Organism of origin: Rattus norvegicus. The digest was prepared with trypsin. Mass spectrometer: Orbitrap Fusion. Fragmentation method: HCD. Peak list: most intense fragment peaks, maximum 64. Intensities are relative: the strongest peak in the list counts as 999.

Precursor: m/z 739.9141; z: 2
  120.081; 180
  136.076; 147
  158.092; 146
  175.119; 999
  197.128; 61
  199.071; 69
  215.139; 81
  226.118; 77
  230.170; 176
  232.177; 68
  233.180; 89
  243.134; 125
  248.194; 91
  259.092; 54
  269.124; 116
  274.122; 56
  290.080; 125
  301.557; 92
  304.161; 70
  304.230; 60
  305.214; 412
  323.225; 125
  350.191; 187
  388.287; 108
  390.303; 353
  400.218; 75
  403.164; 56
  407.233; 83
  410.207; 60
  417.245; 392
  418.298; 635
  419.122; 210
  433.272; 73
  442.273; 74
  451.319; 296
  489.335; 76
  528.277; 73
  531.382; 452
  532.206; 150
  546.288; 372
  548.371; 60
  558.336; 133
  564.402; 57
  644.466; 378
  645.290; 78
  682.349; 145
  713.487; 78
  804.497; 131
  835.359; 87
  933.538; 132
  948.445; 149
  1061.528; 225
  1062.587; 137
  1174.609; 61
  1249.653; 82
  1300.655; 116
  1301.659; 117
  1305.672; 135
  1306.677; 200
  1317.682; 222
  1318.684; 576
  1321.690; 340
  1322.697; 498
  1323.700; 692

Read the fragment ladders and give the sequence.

Precursor: m/z 739.9141; charge: 2+; neutral mass: 1477.814 Da.

y ions read from the C-terminal end; the starting point is water plus a proton (19.018):
y1 175.119: +156.101 = R
y2 304.161: +129.042 = E
y3 417.245: +113.084 = L/I
y4 546.288: +129.043 = E
y6 835.359: +289.071 = possibly C(+57.02) + E
y7 948.445: +113.086 = L/I
y8 1061.528: +113.083 = L/I
Spacing between the final y ion and MH+: 417.29 = L/I with the terminal +304.21

b ions, from the N-terminus, starting at a proton (1.007):
b1 418.298: +417.291 = L/I with the terminal +304.21
b2 531.382: +113.084 = L/I
b3 644.466: +113.084 = L/I
b4 804.497: +160.031 = C(+57.02)
b5 933.538: +129.041 = E
b6 1062.587: +129.049 = E
What is left from the last b ion to MH+ less water: 398.22 = a stretch of undetermined residues

Calculated mass 1477.814 Da; matched peptide (tmtpro)-LLLC(cam)EELER. The masses do not tell L from I, so that choice is not read from the ladders.

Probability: 0.99
Ions assigned: y1 at 175.119 | b1 at 418.298 | b2 at 531.382 | cleaved tag at 305.214 | y3 at 417.245 | b3 at 644.466 | y4 at 546.288 | a1 at 390.303 | y8 at 1061.528 | internal C(cam)EE at 419.122 | internal LC(cam)EE at 532.206 | y7 at 948.445 | y1-NH3 at 158.092 | b6 at 1062.587 | b5 at 933.538 | b4 at 804.497 | internal EL at 243.134 | internal C(cam)E at 290.080 | y6 at 835.359 | internal EL-CO at 215.139 | y3-NH3 at 400.218 | y4-H2O at 528.277 | y2 at 304.161 | internal LC(cam) at 274.122 | internal LC(cam)E at 403.164 | internal EE at 259.092